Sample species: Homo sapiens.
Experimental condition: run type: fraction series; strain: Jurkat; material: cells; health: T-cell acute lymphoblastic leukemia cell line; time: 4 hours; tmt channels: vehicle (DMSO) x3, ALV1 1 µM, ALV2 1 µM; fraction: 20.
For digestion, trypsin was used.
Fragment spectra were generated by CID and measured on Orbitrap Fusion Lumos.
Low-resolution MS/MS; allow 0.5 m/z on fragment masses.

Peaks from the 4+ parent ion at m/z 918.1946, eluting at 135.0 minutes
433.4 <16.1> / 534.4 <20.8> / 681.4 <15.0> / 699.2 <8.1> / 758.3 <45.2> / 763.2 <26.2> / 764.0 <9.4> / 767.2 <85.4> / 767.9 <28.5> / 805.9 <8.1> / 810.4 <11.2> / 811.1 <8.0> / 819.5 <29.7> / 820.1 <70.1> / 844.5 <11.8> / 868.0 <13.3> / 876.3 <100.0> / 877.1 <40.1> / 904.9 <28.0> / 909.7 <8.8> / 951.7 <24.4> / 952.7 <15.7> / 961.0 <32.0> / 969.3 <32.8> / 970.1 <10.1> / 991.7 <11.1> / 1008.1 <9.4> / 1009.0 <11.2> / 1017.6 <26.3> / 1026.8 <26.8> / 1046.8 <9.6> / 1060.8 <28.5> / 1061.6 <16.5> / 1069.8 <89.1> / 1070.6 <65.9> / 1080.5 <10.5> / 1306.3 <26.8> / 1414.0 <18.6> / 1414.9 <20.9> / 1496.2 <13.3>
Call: (+229.16)-DIDHETVVEEQIIGENSPPDYSEYM(+15.99)TGK(+229.16)
Estimated confidence: probable
Modifications: a TMT 6/10/11-plex tag on the N-terminus, oxidation on M25 and a TMT 6/10/11-plex tag on K28
Elemental formula: C153[13C]8H247N35[15N]2O58S
Theoretical neutral mass: 3668.7445 Da
Matched intensity: 50%
Organism: Homo sapiens
Measured neutral mass: 3668.749 Da
Order not fixed by the main ion series: D1-E10, N16-S17, P18-E23, G27-K28
Identified fragments: 433.4 y2, 534.4 y3, 681.4 y4, 699.2 b10++, 763.2 b11++, 767.2 y11++, 819.5 b12++, 844.5 y5, 876.3 b13++, 904.9 b14++, 951.7 y15-H2O++, 969.3 b15++, 1008.1 y16-H2O++, 1060.8 b17-H2O++ or y7, 1069.8 b17++, 1414.0 b23++